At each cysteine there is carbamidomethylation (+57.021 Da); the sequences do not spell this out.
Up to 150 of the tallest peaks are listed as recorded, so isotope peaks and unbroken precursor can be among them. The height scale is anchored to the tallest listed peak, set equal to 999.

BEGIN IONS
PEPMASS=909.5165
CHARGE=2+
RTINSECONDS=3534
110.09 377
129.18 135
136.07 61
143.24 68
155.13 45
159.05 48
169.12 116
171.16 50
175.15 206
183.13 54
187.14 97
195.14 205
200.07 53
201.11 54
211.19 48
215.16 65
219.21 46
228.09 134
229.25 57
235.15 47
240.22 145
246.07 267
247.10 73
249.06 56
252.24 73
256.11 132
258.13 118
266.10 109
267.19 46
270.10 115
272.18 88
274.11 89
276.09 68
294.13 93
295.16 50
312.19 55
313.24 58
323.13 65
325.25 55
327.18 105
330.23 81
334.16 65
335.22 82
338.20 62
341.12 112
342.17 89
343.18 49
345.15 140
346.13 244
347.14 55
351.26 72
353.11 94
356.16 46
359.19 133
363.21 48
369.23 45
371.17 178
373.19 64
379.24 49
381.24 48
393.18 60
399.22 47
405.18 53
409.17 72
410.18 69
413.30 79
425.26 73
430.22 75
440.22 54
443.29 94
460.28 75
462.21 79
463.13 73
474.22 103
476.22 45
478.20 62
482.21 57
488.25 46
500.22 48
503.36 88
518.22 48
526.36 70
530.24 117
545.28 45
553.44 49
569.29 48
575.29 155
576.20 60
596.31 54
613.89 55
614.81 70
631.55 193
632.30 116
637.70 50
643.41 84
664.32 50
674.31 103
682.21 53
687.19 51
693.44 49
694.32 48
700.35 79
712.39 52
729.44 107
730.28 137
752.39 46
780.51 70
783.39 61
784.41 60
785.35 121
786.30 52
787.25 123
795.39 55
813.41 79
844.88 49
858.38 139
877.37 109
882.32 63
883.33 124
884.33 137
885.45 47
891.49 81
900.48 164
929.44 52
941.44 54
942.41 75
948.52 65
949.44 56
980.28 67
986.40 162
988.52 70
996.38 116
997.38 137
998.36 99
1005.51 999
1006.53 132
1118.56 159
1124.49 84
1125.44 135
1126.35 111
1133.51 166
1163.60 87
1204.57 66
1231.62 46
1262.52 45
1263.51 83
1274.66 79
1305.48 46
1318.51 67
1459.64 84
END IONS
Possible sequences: {"EKLESLLPQHLGQVAR": "confident, 99%"}
PTMs: none; Calculated mass: 1817.0159 Da; Error: +1.4 ppm; Intensity explained: 29%; Residues the ladder does not order: E1-K2, P8-Q9, G12-Q13
Labelled peaks: 1005.51 y9, 110.09 Imm-H, 246.07 y2, 175.15 y1, 371.17 b3, 900.48 p-H2O++, 1118.56 y10, 345.15 y3, 228.09 y2-H2O, 1006.53 y9 isotope, 785.35 a7, 258.13 b2, 530.24 y5, 327.18 y3-H2O, 353.11 b3-H2O, 503.36 y9++, 643.41 y6, 813.41 b7, 700.35 b6, 780.51 y7, 988.52 y9-NH3, 482.21 b4-H2O, 795.39 b7-H2O, 569.29 b5-H2O, 500.22 b4, 1231.62 y11

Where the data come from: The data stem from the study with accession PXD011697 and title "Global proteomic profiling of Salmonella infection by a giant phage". This one is from Salmonella phage SPN3US. Experimental condition: material: cells; medium: M9CA medium with glucose. The sample was digested using trypsin. Which instrument? Orbitrap Fusion Lumos. The fragment scans are low resolution (about ±0.5 m/z).